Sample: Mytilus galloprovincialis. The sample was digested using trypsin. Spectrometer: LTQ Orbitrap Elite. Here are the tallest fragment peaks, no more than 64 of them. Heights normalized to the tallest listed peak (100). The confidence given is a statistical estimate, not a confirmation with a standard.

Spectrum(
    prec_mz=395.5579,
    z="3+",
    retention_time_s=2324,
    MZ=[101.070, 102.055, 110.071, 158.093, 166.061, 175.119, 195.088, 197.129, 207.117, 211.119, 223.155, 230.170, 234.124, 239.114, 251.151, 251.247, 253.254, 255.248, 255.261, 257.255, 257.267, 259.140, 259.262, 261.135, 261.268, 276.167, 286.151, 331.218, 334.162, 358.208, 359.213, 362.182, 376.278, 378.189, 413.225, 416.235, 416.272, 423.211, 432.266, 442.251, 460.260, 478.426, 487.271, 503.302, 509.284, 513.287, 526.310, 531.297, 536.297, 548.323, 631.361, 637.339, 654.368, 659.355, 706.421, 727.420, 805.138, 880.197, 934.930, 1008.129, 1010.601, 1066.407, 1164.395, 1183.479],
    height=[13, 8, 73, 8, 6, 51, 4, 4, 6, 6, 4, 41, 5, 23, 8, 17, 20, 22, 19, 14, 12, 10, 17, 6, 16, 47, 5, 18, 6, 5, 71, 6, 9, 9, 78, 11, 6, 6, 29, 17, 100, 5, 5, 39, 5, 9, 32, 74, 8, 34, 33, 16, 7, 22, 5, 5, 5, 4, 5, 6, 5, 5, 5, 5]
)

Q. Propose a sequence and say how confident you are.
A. [TMT6plex]-ETAQIHTR (prob. 99%)

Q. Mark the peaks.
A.
y1: 175.119
y2: 276.167
y3: 413.225
y3^2: 207.117
y4: 526.310
y5: 654.368
b1: 359.213
b2: 460.260
b3: 531.297
b4: 659.355
y1-17: 158.093
y2-17: 259.140
y4-17: 509.284
y5-17: 637.339
b2-18: 442.251
b3-18: 513.287
a1: 331.218
a2: 432.266
a3: 503.302
a4: 631.361
internal HT-28: 211.119
internal IH-28: 223.155
internal HT: 239.114
internal IH: 251.151
imm(Q): 101.070
imm(E): 102.055
imm(H): 110.071
intact tag: 230.170

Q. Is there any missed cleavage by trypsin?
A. No site was missed.

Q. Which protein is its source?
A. Xenotropic and polytropic retrovirus receptor 1 (MGAL_10B028413, A0A8B6C1V6), residues 124 to 131.

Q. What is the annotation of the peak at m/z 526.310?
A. m/z 526.310 is labelled y4, which refers to the last 4 residues (IHTR), charge 1+.